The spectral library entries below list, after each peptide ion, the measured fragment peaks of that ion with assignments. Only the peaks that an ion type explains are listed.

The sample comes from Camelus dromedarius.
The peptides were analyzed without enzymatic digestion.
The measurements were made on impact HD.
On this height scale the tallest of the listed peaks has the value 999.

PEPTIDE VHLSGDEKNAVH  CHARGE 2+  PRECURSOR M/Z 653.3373
237.1380|440 <b2>
255.1450|83 <y2>
350.2230|999 <b3>
437.2580|154 <b4>
440.2260|115 <y4>
568.3210|119 <y5>
603.8020|384 <y11^2>
956.4580|239 <y9>
1069.5280|437 <y10>
Probability correct: 0.99